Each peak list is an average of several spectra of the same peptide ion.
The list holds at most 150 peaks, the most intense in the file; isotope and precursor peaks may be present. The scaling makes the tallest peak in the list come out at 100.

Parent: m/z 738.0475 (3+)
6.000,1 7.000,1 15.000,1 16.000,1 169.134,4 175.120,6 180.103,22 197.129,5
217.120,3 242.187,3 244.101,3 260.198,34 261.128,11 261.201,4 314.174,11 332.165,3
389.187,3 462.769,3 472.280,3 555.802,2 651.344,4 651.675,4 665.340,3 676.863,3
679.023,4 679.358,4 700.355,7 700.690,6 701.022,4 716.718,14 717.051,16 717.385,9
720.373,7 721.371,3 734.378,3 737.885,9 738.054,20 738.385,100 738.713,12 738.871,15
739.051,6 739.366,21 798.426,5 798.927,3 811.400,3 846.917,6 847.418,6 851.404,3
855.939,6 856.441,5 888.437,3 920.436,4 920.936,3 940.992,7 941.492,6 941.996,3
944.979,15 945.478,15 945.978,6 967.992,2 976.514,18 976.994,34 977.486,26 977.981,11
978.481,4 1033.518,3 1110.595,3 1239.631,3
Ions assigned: 260.198: y2 +IK; 472.280: y4 +PD; 462.769: y8^2; 1110.595: y10 +GE; 555.802: y10^2; 1239.631: y11 +E; 676.863: y12^2 +I; 734.378: y13^2 +D; 798.426: y14^2 +K; 855.939: y15^2 +D; 940.992: y17^2 +GI; 976.514: y18^2 +A; 651.344: y18^3; 700.355: y19^3 +M(ox); 261.128: b2 +IM(ox); 332.165: b3 +A; 389.187: b4 +G; 1033.518: b19^2; 242.187: y2-18; 197.129: b2-64; 716.718: p-64^3; 738.054: p^3; 261.201: y2 13C; 651.675: y18^3 13C; 700.690: y19^3 13C; 701.022: y19^3 13C2; 717.051: p-64^3 13C; 717.385: p-64^3 13C2; 798.927: y14^2 13C; 856.441: y15^2 13C; 941.492: y17^2 13C; 941.996: y17^2 13C2
Call: IM(ox)AGIDKDIEGEARPQPDIK
P(correct): 99%
Calculated monoisotopic mass: 2211.1205 Da
Bond coverage: 14 of 19
Protein match: Energy-dependent translational throttle protein EttA (ettA, P0A9W3)
Protein positions: 51-70
Taxon: Escherichia coli
Order taken from the database: G11-E12, A13-Q16, P17-D18

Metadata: Biological source: Escherichia coli. Fragmentation: HCD.